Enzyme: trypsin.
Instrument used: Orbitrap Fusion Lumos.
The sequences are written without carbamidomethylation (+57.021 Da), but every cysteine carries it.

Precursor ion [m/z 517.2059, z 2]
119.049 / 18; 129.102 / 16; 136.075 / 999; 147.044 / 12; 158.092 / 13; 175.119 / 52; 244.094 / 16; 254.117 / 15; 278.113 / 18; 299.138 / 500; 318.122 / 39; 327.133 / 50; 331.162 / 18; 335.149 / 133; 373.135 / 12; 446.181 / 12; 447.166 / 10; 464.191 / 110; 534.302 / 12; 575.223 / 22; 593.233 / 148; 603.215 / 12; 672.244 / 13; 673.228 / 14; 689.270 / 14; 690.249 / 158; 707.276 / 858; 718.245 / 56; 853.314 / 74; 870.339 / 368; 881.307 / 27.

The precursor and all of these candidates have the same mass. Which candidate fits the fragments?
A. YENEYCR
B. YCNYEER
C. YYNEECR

Choose C, YYNEECR.

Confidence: very high, 99%
Assigned peaks:
- 136.075: imm Y
- 158.092: y1-NH3
- 175.119: y1
- 244.094: internal NE
- 278.113: internal YN
- 299.138: a2
- 318.122: y2-NH3
- 327.133: b2
- 335.149: y2
- 373.135: internal NEE
- 446.181: y3-H2O
- 447.166: y3-NH3
- 464.191: y3
- 575.223: y4-H2O
- 593.233: y4
- 689.270: y5-H2O
- 690.249: y5-NH3
- 707.276: y5
- 853.314: y6-NH3
- 870.339: y6